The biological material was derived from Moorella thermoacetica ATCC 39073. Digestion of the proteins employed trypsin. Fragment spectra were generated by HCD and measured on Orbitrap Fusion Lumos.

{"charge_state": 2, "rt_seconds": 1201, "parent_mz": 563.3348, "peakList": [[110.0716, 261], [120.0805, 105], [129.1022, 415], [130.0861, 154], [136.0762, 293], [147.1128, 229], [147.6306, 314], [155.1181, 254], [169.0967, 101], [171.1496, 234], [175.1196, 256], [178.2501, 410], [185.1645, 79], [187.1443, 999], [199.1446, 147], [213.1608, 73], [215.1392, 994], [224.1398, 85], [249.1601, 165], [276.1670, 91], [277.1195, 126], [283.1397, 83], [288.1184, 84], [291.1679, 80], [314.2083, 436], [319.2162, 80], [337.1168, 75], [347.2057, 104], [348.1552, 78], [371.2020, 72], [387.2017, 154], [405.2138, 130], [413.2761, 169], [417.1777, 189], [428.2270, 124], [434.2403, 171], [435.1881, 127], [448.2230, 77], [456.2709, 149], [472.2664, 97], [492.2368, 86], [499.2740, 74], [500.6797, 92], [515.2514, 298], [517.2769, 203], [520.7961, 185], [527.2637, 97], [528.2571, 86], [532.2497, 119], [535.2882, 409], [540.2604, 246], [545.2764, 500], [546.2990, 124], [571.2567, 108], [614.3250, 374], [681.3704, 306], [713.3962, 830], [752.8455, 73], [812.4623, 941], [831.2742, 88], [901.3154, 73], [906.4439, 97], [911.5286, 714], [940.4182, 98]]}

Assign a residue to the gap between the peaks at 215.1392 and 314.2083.
Difference 99.0691, in line with valine (V) (residue mass 99.0684).

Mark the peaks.
147.1128 y1 | 291.1679 y3 | 428.2270 y4 | 515.2514 y5 | 614.3250 y6 | 713.3962 y7 | 812.4623 y8 | 911.5286 y9 | 456.2709 y9++ | 215.1392 b2 | 314.2083 b3 | 413.2761 b4 | 129.1022 y1-H2O | 130.0861 y1-NH3 | 187.1443 a2 | 171.1496 internal VV-CO | 185.1645 internal LV-CO | 199.1446 internal VV | 213.1608 internal LV | 110.0716 immonium H

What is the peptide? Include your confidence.
TLVVVVSHSGK
Estimated confidence: high
Could also be: n/a

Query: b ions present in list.
b2, b3 and b4.

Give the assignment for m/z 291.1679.
It is y3 at m/z 291.1679: the last 3 residues (SGK), charge 1+.

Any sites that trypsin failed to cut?
It has none.

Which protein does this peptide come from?
Bifunctional phosphoglucose/phosphomannose isomerase (Moth_0610, Q2RKU9), residues 96 to 106; the same sequence is also encoded elsewhere (other genes: 2).